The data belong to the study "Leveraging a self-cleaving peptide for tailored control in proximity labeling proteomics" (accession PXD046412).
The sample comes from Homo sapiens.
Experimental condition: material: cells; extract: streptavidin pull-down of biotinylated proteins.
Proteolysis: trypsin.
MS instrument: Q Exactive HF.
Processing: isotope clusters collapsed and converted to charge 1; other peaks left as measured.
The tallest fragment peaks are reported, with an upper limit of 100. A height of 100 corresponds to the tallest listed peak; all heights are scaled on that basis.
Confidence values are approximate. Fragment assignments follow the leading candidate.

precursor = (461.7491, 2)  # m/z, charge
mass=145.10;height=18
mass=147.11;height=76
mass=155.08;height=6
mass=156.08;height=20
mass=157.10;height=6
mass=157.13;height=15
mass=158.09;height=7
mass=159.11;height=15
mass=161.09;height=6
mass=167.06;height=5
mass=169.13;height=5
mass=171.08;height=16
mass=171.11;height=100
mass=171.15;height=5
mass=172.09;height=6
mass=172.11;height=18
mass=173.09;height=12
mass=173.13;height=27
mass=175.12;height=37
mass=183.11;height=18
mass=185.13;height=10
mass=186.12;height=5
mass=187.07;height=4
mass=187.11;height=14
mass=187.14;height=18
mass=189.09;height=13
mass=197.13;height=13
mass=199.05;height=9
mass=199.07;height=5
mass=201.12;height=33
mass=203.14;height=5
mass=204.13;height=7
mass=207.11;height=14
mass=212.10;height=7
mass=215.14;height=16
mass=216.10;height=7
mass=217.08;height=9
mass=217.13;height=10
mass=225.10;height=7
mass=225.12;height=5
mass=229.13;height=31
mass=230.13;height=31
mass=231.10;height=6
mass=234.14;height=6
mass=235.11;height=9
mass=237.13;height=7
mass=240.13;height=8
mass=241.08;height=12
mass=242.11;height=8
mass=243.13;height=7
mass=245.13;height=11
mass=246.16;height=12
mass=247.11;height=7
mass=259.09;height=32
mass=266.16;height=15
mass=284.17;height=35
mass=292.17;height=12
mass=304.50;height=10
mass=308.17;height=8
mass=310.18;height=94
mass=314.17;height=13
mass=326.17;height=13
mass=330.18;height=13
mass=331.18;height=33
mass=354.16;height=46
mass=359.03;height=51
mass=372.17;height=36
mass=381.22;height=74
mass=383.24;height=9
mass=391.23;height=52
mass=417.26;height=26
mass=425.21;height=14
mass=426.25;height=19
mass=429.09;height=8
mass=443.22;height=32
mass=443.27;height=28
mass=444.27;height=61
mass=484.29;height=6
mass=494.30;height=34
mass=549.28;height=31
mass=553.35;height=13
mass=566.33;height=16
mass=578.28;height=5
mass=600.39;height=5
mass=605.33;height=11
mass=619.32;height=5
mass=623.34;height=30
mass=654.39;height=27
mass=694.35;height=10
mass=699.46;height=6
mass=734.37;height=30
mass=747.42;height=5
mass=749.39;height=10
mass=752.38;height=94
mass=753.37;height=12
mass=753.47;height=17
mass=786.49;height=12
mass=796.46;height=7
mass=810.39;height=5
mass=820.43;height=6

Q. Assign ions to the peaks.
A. 147.11 [y1]; 310.18 [y2]; 381.22 [y3]; 494.30 [y4]; 623.34 [y5]; 752.38 [y6]; 171.11 [b2]; 292.17 [y2-H2O]; 605.33 [y5-H2O]; 734.37 [y6-H2O]; 314.17 [int. ELA]; 354.16 [int. EEL-H2O]; 372.17 [int. EEL]

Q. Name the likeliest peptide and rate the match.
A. AVEELAYK - 0.99

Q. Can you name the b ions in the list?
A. b2.

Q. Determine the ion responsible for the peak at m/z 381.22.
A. At m/z 381.22 the ion is y3, which denotes the last 3 residues (AYK), charge 1+.

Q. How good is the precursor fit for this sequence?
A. Error in ppm: +3.1 (calculated m/z 461.7477).